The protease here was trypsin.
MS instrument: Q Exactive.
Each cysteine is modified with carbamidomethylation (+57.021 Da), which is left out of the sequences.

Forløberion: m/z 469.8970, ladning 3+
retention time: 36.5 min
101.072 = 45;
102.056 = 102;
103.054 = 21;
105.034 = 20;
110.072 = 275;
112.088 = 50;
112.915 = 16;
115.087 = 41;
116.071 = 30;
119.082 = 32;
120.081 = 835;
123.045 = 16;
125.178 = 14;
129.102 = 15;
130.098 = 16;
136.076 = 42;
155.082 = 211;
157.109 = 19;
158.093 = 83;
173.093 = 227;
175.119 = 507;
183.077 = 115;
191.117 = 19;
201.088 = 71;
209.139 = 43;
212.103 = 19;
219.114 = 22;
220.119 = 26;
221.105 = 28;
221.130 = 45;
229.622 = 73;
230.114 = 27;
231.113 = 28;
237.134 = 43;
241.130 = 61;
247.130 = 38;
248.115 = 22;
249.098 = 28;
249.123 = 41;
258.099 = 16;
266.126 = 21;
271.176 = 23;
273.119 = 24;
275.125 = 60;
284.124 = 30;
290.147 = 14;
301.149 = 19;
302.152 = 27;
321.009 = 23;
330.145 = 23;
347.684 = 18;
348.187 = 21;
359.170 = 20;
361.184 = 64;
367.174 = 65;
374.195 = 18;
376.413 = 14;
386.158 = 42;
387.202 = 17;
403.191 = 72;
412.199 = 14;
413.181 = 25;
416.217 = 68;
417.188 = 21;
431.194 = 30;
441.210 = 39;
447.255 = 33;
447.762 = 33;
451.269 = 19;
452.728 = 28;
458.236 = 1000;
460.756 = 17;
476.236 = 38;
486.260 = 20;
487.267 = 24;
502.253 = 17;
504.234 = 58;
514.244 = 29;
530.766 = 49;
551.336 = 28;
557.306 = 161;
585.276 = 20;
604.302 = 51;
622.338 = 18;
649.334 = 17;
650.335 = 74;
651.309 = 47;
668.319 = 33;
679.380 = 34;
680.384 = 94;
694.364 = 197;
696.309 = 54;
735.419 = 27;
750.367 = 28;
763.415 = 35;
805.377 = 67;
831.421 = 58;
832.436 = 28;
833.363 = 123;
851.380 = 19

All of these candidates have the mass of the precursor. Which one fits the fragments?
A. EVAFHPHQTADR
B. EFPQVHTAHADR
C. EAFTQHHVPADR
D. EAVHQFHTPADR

(C)

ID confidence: high
Fragment matches:
101.072 imm. Q
102.056 a1
110.072 imm. H
112.088 imm. R-NH3
120.081 imm. F
157.109 y1-H2O
158.093 y1-NH3
173.093 a2
175.119 y1
183.077 b2-H2O
191.117 internal AF-CO
201.088 b2
209.139 internal HV-CO
212.103 internal TQ-H2O
219.114 internal AF
221.130 internal FT-CO
229.622 y4++
230.114 internal TQ
231.113 internal FT-H2O
237.134 internal HV
247.130 internal HH-CO
249.123 internal FT
266.126 internal QH
273.119 y2-NH3
275.125 internal HH
284.124 internal PAD
290.147 y2
330.145 b3-H2O
347.684 y6++
361.184 y3
367.174 internal TQH
374.195 internal HHV
416.217 y7++
417.188 b7-H2O++
431.194 b4-H2O
441.210 y4-NH3
458.236 y4
502.253 internal QHHV
504.234 internal TQHH
514.244 internal FTQH
530.766 y9++
557.306 y5
604.302 y10++
694.364 y6
696.309 b6-H2O
831.421 y7
833.363 b7-H2O
851.380 b7
Another precursor seems to contribute: TREVYLR (2+), giving b3 387.202, y3 451.269, b5 649.334, y5 679.380